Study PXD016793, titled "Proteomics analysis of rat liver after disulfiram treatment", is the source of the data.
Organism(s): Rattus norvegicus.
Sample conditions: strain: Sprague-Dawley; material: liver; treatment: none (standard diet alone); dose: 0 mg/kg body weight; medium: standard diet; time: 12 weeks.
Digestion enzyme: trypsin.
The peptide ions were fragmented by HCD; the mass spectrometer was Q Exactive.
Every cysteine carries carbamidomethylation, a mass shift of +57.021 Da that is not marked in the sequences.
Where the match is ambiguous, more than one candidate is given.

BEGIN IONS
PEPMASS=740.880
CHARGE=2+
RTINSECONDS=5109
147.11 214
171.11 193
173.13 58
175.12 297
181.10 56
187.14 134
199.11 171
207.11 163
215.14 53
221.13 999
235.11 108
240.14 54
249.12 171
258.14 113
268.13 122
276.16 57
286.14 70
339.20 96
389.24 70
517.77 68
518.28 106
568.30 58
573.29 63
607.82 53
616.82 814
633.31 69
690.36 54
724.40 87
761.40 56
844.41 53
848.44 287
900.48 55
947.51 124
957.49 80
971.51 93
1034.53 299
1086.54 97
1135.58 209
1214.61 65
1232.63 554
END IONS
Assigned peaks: y1 147.11, y8 900.48, y9 971.51, b2 235.11, a2 207.11
Leading candidate: SFFQATVEHSLSK
Probability: 90%
Calculated mass: 1479.7358 Da
Intensity explained: 10%
Cleavages seen: 4 of 12
Protein: Epiplakin 1 (Eppk1, A0A8I6AHY5)
Precursor neutral mass: 1479.745 Da